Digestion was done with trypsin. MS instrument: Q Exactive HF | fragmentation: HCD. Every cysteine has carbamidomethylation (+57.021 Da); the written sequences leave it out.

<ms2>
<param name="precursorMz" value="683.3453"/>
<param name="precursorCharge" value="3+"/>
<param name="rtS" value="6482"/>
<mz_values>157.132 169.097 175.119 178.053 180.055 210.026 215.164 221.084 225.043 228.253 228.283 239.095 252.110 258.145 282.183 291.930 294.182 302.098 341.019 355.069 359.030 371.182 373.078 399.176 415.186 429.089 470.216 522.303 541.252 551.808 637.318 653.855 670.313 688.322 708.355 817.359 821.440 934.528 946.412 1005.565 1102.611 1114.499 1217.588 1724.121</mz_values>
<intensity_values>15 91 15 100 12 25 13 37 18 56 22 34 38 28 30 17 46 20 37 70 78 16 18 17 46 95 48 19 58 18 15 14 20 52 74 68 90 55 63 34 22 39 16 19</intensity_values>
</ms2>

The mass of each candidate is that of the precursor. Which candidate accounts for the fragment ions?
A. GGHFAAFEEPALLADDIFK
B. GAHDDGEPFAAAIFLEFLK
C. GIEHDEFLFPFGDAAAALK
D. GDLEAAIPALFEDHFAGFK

A, that is, GGHFAAFEEPALLADDIFK. b and y ions matched: 16 for A, 0 for B, 0 for C and 2 for D.

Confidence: high, 99%
Fragment ions: 169.097 int PA, 252.110 b3, 282.183 int PAL, 294.182 y2, 302.098 int ADD, 371.182 a4, 399.176 b4, 415.186 int LADD, 470.216 b5, 541.252 b6, 551.808 y10^2, 637.318 y5, 670.313 b7-H2O, 688.322 b7, 708.355 y6, 817.359 b8, 821.440 y7, 934.528 y8, 946.412 b9, 1005.565 y9, 1102.611 y10, 1114.499 b11